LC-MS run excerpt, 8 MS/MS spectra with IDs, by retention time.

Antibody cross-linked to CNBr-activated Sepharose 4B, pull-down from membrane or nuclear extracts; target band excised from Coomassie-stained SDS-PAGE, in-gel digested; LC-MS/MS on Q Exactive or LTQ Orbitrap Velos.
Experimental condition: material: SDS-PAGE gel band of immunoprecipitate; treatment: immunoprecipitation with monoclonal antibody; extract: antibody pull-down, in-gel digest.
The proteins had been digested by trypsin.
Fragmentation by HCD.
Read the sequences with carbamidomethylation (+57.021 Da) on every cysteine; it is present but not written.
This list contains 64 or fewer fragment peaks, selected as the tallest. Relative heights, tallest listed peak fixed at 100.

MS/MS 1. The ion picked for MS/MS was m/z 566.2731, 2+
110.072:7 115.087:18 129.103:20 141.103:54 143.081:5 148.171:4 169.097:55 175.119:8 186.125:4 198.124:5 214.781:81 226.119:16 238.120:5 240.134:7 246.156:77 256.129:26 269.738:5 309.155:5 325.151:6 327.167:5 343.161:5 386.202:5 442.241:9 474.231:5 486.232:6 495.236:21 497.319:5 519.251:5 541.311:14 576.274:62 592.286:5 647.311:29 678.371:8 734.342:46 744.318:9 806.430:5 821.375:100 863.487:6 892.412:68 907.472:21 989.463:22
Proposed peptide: AAPASSAGASDAR
Probability: 99%
Marked peaks: {"y1": 175.119, "y2": 246.156, "y5": 519.251, "y6": 576.274, "y7": 647.311, "y8": 734.342, "y9": 821.375, "y10": 892.412, "y11": 989.463, "y11++": 495.236, "b2": 143.081, "b3": 240.134, "y11-H2O++": 486.232, "a2": 115.087, "int AP-CO": 141.103, "int AP": 169.097, "int PAS-H2O": 238.120, "int PAS": 256.129, "int APAS": 327.167, "int PASS": 343.161}

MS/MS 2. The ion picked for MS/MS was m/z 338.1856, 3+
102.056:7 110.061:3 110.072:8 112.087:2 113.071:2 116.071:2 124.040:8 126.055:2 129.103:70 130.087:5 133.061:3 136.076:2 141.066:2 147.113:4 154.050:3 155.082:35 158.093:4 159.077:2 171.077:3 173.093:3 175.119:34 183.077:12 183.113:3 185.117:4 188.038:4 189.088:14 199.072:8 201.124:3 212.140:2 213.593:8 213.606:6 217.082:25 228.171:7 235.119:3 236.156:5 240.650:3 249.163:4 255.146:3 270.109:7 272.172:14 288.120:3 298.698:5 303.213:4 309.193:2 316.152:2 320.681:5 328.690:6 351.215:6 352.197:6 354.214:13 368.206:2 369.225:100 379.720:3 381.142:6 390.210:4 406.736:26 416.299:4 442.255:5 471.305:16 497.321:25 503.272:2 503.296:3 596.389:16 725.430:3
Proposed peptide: EASEVKPPR
Probability: 99%
Marked peaks: {"y1": 175.119, "y2": 272.172, "y3": 369.225, "y3++": 185.117, "y4": 497.321, "y4++": 249.163, "y5": 596.389, "y5++": 298.698, "y6": 725.430, "y7++": 406.736, "y8++": 442.255, "b3": 288.120, "y1-NH3": 158.093, "y2-NH3": 255.146, "y3-H2O": 351.215, "y3-NH3": 352.197, "y4-NH3++": 240.650, "y6-H2O++": 354.214, "b2-H2O": 183.077, "b3-H2O": 270.109, "a1": 102.056, "a2": 173.093, "int AS-H2O": 141.066, "int AS": 159.077, "int SE-CO": 189.088, "int SE-H2O": 199.072, "int SE": 217.082, "int VK": 228.171, "int SEV": 316.152, "imm(R-NH3)": 112.087}

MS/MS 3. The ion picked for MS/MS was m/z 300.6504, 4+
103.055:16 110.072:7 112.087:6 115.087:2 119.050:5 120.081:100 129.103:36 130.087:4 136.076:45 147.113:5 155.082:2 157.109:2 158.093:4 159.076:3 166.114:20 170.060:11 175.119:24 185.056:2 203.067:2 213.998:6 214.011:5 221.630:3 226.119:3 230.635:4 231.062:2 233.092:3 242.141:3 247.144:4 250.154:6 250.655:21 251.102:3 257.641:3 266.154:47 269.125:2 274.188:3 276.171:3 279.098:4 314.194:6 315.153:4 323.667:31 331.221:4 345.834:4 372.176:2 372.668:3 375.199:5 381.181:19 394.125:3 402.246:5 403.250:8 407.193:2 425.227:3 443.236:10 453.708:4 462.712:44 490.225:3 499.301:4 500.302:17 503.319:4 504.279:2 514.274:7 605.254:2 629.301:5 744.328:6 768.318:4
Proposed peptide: FKYDDAERR
Probability: 99%
Marked peaks: {"y1": 175.119, "y2": 331.221, "y2++": 166.114, "y3++": 230.635, "y4++": 266.154, "y5++": 323.667, "y6++": 381.181, "y7++": 462.712, "b2": 276.171, "y1-H2O": 157.109, "y1-NH3": 158.093, "y2-NH3": 314.194, "y3-NH3": 443.236, "y3-H2O++": 221.630, "y4-NH3": 514.274, "y4-NH3++": 257.641, "y5-NH3": 629.301, "y5-NH3++": 315.153, "y6-NH3": 744.328, "y6-H2O++": 372.176, "y6-NH3++": 372.668, "y7-H2O++": 453.708, "int DD-CO": 203.067, "int DD": 231.062, "int YD-CO": 251.102, "int YD": 279.098, "int YDD": 394.125, "int KYD": 407.193, "imm(R-NH3)": 112.087, "imm(F)": 120.081, "imm(Y)": 136.076}

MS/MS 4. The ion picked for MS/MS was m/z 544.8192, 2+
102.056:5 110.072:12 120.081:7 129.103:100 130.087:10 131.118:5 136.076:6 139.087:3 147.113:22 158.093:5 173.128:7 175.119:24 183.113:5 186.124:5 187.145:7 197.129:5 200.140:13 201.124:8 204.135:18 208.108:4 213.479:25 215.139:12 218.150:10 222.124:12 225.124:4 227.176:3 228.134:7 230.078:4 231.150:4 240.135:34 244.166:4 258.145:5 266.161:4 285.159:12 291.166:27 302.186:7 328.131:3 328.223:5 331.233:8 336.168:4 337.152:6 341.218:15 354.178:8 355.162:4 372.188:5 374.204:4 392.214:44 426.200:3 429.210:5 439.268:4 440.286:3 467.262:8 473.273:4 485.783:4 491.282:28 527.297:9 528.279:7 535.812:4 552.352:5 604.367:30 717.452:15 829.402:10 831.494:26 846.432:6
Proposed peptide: EKNLLVTSGK
Probability: 99%
Marked peaks: {"y1": 147.113, "y2": 204.135, "y3": 291.166, "y4": 392.214, "y5": 491.282, "y6": 604.367, "y7": 717.452, "y8": 831.494, "b2": 258.145, "b3": 372.188, "y1-H2O": 129.103, "y1-NH3": 130.087, "y2-H2O": 186.124, "y4-H2O": 374.204, "y5-H2O": 473.273, "b2-H2O": 240.135, "b3-H2O": 354.178, "b3-NH3": 355.162, "b4-H2O": 467.262, "a1": 102.056, "parent-H2O++": 535.812, "int VT-CO": 173.128, "int VT-H2O": 183.113, "int NL-CO": 200.140, "int VT": 201.124, "int LL": 227.176, "int NL": 228.134, "int NLL": 341.218, "int NLLV": 440.286}

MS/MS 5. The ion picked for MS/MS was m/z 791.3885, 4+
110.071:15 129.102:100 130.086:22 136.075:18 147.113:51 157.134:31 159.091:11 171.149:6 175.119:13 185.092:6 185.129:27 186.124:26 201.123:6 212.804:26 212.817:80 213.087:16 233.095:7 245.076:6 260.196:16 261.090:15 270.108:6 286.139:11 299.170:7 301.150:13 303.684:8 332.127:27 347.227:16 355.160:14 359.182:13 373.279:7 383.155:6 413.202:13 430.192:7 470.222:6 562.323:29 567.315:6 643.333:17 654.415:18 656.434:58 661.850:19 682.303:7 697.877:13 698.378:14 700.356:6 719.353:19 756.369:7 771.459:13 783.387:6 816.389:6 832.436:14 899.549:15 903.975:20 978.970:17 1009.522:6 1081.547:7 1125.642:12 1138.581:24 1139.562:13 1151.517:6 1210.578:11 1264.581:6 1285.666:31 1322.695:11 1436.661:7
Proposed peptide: GKDEAM(+15.99)AIGGHWSPSLDGPDPEKDPSVLIK
Probability: 90%
Marked peaks: {"y1": 147.113, "y2": 260.196, "y3": 373.279, "y6": 656.434, "y7": 771.459, "y8": 899.549, "y10": 1125.642, "y13++": 697.877, "y17++": 903.975, "b2": 186.124, "b3": 301.150, "b4": 430.192, "y1-H2O": 129.102, "y1-NH3": 130.086, "int DGP": 270.108, "int LDG": 286.139, "int AIGG": 299.170, "int PSLD": 413.202, "int DPEK": 470.222, "int PDPEKD": 682.303, "imm(H)": 110.071, "imm(W)": 159.091, "y13++ isotope": 698.378}

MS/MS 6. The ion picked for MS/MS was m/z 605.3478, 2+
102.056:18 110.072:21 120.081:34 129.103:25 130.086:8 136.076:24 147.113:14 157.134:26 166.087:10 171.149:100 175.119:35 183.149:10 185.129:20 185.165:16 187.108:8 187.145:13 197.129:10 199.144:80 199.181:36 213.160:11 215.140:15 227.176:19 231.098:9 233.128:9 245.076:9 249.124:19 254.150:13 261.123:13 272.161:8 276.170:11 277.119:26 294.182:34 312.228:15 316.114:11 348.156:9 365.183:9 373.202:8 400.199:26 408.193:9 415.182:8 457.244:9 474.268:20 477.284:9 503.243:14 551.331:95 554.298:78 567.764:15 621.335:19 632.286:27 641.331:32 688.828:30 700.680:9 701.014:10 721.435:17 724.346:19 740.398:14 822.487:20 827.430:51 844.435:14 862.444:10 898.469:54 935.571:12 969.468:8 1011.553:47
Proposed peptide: VVLASVSPYFK
Probability: 99%
Marked peaks: {"y1": 147.113, "y2": 294.182, "y3": 457.244, "y4": 554.298, "y5": 641.331, "y6": 740.398, "y7": 827.430, "y8": 898.469, "y9": 1011.553, "b2": 199.144, "b3": 312.228, "y1-H2O": 129.103, "y1-NH3": 130.086, "y2-H2O": 276.170, "a2": 171.149, "int LA-CO": 157.134, "int LA": 185.129, "int VL-CO": 185.165, "int SV": 187.108, "int VL": 213.160, "int PY-CO": 233.128, "int LAS-H2O": 254.150, "int PY": 261.123, "int LAS": 272.161, "int SPY": 348.156, "int PYF": 408.193, "imm(F)": 120.081, "imm(Y)": 136.076}

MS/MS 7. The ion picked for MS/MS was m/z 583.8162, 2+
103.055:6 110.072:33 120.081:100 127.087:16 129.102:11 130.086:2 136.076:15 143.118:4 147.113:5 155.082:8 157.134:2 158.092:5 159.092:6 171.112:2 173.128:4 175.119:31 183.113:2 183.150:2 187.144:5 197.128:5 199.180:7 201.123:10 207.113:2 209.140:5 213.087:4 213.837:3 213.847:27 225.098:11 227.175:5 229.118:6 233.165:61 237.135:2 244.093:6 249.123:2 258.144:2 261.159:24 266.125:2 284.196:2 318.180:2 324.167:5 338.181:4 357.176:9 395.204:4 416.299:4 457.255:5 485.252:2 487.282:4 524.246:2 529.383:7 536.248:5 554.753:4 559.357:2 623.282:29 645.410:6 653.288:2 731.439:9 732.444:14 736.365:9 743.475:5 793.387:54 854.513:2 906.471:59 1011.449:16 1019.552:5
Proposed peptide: FLLGISMTER
Probability: 99%
Marked peaks: {"y1": 175.119, "y4": 536.248, "y5": 623.282, "y6": 736.365, "y7": 793.387, "y8": 906.471, "y9": 1019.552, "b2": 261.159, "y1-NH3": 158.092, "a2": 233.165, "int LG-CO": 143.118, "int LG": 171.112, "int IS-CO": 173.128, "int IS-H2O": 183.113, "int LL-CO": 199.180, "int IS": 201.123, "int LL": 227.175, "int GIS": 258.144, "int LLG": 284.196, "imm(F)": 120.081}

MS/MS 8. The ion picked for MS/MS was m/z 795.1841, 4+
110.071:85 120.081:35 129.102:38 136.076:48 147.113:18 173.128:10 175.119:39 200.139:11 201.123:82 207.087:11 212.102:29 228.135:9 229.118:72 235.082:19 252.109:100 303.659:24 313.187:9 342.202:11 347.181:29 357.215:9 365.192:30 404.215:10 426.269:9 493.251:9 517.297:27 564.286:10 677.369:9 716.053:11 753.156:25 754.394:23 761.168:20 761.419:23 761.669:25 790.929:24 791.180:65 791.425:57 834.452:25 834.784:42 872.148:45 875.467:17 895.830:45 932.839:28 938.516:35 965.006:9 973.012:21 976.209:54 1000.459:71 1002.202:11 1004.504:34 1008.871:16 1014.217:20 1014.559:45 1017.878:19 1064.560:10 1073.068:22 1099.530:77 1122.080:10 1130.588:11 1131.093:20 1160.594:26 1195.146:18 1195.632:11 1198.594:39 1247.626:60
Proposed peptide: HNIQALLKDSIVQLCTARPERPMAFLR
Probability: 90%
Marked peaks: {"y1": 175.119, "y16++": 973.012, "y18++": 1073.068, "y19++": 1130.588, "y21+++": 834.452, "y22+++": 872.148, "y23+++": 895.830, "y24+++": 938.516, "y25+++": 976.209, "y26+++": 1014.217, "b2": 252.109, "b3": 365.192, "b4": 493.251, "b5": 564.286, "b6": 677.369, "b9++": 517.297, "y18-NH3++": 1064.560, "y19-NH3++": 1122.080, "b2-NH3": 235.082, "b3-H2O": 347.181, "parent-NH3++++": 790.929, "int IQA": 313.187, "int LKD": 357.215, "int IQAL": 426.269, "imm(H)": 110.071, "imm(F)": 120.081, "parent-NH3++++ isotope": 791.180, "parent-NH3++++ 2nd isotope": 791.425, "y21+++ isotope": 834.784, "y26+++ isotope": 1014.559, "y19++ isotope": 1131.093}